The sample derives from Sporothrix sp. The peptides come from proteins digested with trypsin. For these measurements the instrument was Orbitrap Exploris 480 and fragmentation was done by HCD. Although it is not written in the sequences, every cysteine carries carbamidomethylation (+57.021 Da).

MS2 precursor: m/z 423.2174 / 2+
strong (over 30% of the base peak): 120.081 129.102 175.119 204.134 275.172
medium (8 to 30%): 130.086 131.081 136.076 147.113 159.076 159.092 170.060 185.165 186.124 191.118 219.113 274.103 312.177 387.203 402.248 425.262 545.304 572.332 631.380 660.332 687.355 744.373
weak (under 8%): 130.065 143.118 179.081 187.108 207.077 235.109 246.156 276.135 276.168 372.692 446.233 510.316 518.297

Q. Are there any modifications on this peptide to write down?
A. None to report.

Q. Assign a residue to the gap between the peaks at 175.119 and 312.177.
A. The spacing of 137.058 matches histidine (H), whose residue mass is 137.059.

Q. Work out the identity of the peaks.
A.
120.081,imm(F)
131.081,a2
159.076,b2
175.119,y1
274.103,b3
312.177,y2
372.692,y6^2+
425.262,y3
572.332,y4
687.355,y5
744.373,y6

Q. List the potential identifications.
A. {"TGDFIHR": 0.99}

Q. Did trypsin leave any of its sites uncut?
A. There are none.

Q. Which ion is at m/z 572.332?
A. The peak at m/z 572.332 belongs to y4, i.e. the last 4 residues (FIHR), charge 1+.

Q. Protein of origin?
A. Beta subunit of fatty acid synthetase (FAS1_2, A0ABP0B1J6, Sporothrix eucalyptigena), residues 960 to 966.